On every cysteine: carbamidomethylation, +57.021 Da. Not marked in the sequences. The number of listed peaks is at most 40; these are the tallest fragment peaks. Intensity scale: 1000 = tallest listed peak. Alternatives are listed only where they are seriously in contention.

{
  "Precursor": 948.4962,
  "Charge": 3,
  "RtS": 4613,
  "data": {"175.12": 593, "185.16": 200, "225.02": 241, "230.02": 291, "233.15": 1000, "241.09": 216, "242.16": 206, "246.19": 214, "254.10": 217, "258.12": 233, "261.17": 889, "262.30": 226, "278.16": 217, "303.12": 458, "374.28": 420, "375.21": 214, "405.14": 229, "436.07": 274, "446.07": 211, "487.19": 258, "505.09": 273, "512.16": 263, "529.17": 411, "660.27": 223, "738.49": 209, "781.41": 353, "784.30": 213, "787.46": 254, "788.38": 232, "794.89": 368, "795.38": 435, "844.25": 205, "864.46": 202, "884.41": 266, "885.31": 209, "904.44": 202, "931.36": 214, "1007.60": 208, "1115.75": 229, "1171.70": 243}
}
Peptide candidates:
- IKPYLLNNGQNPPAREHLQMPEQR	highly likely, 90%
Modifications: none | Molecular formula: C124H199N39O36S | Calculated mass: 2842.4661 Da | Precursor mass error: +0.2 ppm | Explained intensity: 29% | Backbone bonds with an ion: 7 of 23 | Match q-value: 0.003 | Protein's organism: Escherichia coli | Measured neutral mass: 2842.467 Da | Order taken from the database: I1-Y4, L5-N11, P12-L18, P21-E22
Fragment matches: y1 175.12 | y2 303.12 | y4-NH3 512.16 | y4 529.17 | y5 660.27 | y20^3 781.41 | y6 788.38 | y13^2 795.38 | y7-NH3 884.41 | y20^2 1171.70

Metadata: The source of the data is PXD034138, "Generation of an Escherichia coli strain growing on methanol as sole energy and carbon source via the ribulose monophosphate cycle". Species sampled: Escherichia coli. The sample: material: cells. The sample was digested using trypsin. The instrument in this experiment was Orbitrap Fusion Lumos. Low-resolution MS/MS; allow 0.5 m/z on fragment masses.